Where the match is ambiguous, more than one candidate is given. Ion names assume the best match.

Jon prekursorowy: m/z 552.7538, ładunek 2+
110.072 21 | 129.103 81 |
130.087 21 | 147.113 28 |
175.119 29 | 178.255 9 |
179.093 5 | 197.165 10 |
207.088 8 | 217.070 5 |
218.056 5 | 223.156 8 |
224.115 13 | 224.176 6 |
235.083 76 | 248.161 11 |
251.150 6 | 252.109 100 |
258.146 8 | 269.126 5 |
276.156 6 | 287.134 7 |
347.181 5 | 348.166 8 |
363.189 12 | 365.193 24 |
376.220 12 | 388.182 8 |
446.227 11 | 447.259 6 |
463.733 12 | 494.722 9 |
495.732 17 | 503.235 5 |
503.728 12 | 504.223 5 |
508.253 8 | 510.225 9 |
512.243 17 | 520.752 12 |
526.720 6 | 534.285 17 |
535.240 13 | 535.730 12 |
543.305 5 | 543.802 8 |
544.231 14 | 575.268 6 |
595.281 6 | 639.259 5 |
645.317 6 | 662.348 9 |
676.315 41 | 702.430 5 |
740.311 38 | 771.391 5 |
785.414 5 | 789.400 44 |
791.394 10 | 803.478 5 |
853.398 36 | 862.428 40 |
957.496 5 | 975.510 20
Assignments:
m/z 147.113: y1
m/z 276.156: y2
m/z 363.189: y3
m/z 510.225: y4
m/z 740.311: y6
m/z 853.398: y7
m/z 495.732: y8^2
m/z 252.109: b2
m/z 365.193: b3
m/z 595.281: b5
m/z 129.103: y1-18
m/z 130.087: y1-17
m/z 258.146: y2-18
m/z 446.227: y4-64
m/z 575.268: y5-64
m/z 676.315: y6-64
m/z 789.400: y7-64
m/z 463.733: y8-64^2
m/z 235.083: b2-17
m/z 347.181: b3-18
m/z 348.166: b3-17
m/z 224.115: a2
m/z 520.752: p-64^2
m/z 223.156: HI-28 internal
m/z 251.150: HI internal
m/z 110.072: Imm-H
Candidate peptides:
#1 NHITEM[Oxidation]SEK [99%]
Modified residues: oxidation on M6 | Molecular formula: C44H73N13O18S | Intensity explained: 64% | Backbone bonds with an ion: 7 of 8 | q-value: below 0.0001 | Residues the ladder does not order: T4-E5

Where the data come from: Organism(s): Moorella thermoacetica ATCC 39073. Enzyme used for proteolysis: trypsin. How were the spectra acquired? On Orbitrap Fusion Lumos, using HCD.